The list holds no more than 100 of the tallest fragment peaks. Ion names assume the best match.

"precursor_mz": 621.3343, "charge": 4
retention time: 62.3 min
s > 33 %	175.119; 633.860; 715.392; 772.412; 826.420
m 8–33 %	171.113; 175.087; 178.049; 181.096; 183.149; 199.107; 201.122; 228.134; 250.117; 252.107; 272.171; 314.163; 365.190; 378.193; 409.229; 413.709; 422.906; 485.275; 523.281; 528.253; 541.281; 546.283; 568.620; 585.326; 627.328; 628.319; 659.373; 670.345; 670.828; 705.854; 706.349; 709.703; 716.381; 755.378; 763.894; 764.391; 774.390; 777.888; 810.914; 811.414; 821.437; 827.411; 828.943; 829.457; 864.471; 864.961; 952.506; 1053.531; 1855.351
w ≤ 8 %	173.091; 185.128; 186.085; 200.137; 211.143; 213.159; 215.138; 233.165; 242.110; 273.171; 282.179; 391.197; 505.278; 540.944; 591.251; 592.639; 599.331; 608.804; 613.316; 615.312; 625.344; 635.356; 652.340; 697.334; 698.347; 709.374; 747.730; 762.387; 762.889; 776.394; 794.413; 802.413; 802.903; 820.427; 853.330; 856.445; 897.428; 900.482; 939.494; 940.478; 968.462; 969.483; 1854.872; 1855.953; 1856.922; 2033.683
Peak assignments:
175.119  y1
659.373  y5
716.381  y6
485.275  y8^2+
585.326  y10^2+
633.860  y11^2+
422.906  y11^3+
715.392  y12^2+
772.412  y13^2+
828.943  y14^2+
864.471  y15^2+
1855.953  y16
252.107  b2
365.190  b3
528.253  b4
627.328  b5
314.163  b5^2+
755.378  b6
378.193  b6^2+
826.420  b7
413.709  b7^2+
939.494  b8
1053.531  b9
608.804  b10^2+
952.506  y8-NH3
625.344  y11-NH3^2+
763.894  y13-NH3^2+
820.427  y14-NH3^2+
171.113  int. PT-CO
181.096  int. PT-H2O
185.128  int. AI
199.107  int. PT
200.137  int. NI-CO
201.122  int. TV
228.134  int. NI
391.197  int. NIY
764.391  y13-NH3^2+ iso1
Matches:
* HNIYVQAINYPTVPRGEELLR, probability 99%
Modifications: none
Precursor mass error: -1.9 ppm
Intensity explained: 53%
Backbone bonds with an ion: 14 of 20
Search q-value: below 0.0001
Source protein: 5-aminolevulinate synthase, non-specific, mitochondrial (ALAS1, P13196)
Location: 551-571
Taxon: Homo sapiens

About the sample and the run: Sample origin: Homo sapiens. GFP-Trap pull-down from transfected HEK293 lysates, on-bead trypsin/LysC digestion, C18 StageTip desalting; nanoLC (50 cm C18, 91 min gradient) on Q Exactive HF-X, data-dependent top-20 HCD, label-free quantification. Digestion: trypsin. These are HCD spectra acquired on Q Exactive HF-X.